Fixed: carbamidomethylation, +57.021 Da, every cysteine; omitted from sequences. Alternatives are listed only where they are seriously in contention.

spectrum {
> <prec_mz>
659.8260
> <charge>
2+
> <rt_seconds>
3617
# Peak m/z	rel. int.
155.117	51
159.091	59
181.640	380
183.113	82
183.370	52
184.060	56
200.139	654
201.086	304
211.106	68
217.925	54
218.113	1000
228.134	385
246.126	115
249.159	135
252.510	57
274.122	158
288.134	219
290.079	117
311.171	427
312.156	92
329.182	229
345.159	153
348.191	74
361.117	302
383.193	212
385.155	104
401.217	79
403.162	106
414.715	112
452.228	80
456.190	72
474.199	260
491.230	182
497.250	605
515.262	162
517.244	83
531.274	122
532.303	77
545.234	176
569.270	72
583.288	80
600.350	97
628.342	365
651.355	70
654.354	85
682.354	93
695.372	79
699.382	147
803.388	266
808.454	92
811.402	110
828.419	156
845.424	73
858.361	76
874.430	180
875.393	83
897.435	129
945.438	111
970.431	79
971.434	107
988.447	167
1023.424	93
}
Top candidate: NITWIAECIAQ (high, 99%)
Elemental formula: C58H91N15O18S | Precursor error: -1.0 ppm | Cleavages seen: 8 of 10 | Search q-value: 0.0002 | Protein match: V-type proton ATPase subunit d (VMA6, P32366) | Protein positions: 322-332 | Taxon: Saccharomyces cerevisiae | Precursor neutral mass: 1317.637 Da | Peptide ends: one end was not made by the enzyme | Residues the ladder does not order: N1-I2, A10-Q11
Assigned peaks: imm. W = 159.091 | a2 = 200.139 | y2-NH3 = 201.086 | b2-NH3 = 211.106 | y2 = 218.113 | b2 = 228.134 | int. CI-CO = 246.126 | int. CI = 274.122 | int. TW = 288.134 | int. EC = 290.079 | b3-H2O = 311.171 | b3-NH3 = 312.156 | b3 = 329.182 | int. CIA = 345.159 | int. AEC = 361.117 | int. ECI-H2O = 385.155 | int. ITW = 401.217 | int. ECI = 403.162 | y4-NH3 = 474.199 | y4 = 491.230 | b4-H2O = 497.250 | b4 = 515.262 | a5 = 600.350 | b5 = 628.342 | b6-NH3 = 682.354 | b6 = 699.382 | b7-NH3 = 811.402 | b7 = 828.419 | b8-H2O = 970.431 | b8-NH3 = 971.434 | b8 = 988.447

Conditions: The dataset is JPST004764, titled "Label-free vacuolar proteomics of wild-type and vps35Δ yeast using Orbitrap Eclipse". Organism: Saccharomyces cerevisiae. Enzymatic digestion was performed using trypsin. The measurements used Orbitrap Eclipse as the mass spectrometer and HCD for fragmentation.